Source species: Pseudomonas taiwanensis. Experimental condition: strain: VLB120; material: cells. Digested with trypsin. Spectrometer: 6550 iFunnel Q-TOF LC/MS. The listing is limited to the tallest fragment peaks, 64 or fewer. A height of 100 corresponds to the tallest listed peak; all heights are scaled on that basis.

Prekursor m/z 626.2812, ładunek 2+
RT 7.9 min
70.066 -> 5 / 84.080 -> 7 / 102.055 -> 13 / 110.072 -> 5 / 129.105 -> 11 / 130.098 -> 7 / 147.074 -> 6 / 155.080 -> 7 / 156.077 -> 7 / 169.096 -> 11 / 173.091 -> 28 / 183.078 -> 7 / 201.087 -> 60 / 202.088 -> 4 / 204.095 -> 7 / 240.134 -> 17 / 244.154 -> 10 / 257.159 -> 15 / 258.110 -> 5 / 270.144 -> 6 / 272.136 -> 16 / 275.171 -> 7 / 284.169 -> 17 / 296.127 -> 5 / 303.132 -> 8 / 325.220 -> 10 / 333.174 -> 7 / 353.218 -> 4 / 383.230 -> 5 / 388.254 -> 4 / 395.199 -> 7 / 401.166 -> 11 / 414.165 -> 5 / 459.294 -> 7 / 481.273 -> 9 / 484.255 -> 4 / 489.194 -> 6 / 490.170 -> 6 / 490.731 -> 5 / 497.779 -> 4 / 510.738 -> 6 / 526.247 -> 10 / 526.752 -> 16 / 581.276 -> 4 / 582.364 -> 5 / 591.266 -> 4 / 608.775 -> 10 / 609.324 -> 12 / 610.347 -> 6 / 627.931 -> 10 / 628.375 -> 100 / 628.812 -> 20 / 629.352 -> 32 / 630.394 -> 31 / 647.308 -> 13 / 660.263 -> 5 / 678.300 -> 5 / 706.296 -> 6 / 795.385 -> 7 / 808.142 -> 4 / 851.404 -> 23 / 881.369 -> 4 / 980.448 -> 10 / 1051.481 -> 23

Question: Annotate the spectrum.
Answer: {"84.080": "K-NH3 immonium", "102.055": "E immonium", "110.072": "H immonium", "173.091": "a2", "183.078": "b2-H2O", "201.087": "b2", "258.110": "int AEG", "284.169": "y2", "395.199": "y3-H2O", "401.166": "b4", "484.255": "y4", "490.731": "y8++", "526.247": "y9++", "647.308": "y5", "851.404": "y7", "980.448": "y8", "1051.481": "y9"}

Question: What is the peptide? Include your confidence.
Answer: {"AEAEGFYAEHK": 0.99}

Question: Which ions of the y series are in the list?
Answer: y2, y4, y5, y7, y8 and y9.